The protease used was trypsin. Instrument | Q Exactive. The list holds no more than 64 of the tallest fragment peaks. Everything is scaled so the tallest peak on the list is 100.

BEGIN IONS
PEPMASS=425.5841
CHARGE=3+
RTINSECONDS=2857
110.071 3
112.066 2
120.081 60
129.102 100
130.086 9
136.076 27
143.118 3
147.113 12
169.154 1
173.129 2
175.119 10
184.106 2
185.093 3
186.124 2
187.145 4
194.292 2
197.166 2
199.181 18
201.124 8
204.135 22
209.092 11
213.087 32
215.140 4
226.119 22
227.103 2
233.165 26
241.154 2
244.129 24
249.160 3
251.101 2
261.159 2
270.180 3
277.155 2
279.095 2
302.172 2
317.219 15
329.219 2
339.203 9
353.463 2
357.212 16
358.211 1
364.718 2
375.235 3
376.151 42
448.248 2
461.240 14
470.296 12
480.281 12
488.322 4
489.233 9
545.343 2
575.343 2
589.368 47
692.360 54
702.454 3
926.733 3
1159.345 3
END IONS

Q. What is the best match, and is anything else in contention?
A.
* LLDKIPDYLGK, 0.99

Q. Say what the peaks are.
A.
y1-H2O: 129.102
y1-NH3: 130.086
imm(Y): 136.076
y1: 147.113
y2-H2O: 186.124
a2: 199.181
y2: 204.135
y3: 317.219
int. LDK: 357.212
int. PDY: 376.151
b4: 470.296
y4: 480.281
int. IPDY: 489.233
y6: 692.360

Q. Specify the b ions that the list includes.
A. b4.